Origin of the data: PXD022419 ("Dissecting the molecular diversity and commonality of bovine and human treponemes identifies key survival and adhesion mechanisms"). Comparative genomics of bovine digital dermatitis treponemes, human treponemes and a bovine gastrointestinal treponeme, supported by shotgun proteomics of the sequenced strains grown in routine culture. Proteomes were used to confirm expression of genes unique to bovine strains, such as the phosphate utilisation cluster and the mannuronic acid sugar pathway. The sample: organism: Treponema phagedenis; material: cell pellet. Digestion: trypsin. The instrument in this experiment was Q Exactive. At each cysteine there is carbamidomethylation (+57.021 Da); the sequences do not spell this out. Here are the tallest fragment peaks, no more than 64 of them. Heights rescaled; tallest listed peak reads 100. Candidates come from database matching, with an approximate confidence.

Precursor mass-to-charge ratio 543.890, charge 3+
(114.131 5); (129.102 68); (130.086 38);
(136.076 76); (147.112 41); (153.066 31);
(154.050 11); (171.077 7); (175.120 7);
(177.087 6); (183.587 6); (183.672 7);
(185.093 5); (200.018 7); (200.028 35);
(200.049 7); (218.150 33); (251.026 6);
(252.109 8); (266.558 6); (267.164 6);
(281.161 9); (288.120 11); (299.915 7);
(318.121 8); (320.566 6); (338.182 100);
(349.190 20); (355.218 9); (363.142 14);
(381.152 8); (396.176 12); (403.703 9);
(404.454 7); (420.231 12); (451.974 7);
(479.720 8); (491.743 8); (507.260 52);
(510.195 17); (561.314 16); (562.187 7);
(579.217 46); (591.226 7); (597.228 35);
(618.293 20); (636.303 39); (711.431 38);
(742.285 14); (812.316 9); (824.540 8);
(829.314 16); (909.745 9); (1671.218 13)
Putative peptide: ENHESYSM[+15.9949]ESAMAK [very high]
Mods: oxidation on M8; Chemical formula: C65H100N18O27S2; Calculated mass: 1628.6447 Da; Bonds covered: 9 of 13; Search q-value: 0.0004; Source protein: Cyclohex-1-ene-1-carbonyl-CoA dehydrogenase (FUT82_13575, A0A0B7GZ80); Residues: 307-320; Observed mass: 1628.648 Da
Ion assignments: 129.102 [y1-H2O], 130.086 [y1-NH3], 136.076 [imm Y], 147.112 [y1], 218.150 [y2], 252.109 [internal-NH], 288.120 [internal-ESA], 349.190 [y3], 363.142 [b3-H2O], 381.152 [b3], 420.231 [y4], 507.260 [y5], 510.195 [b4], 579.217 [b5-H2O], 597.228 [b5], 618.293 [y6-H2O], 636.303 [y6], 742.285 [b13^2], 829.314 [b7-H2O]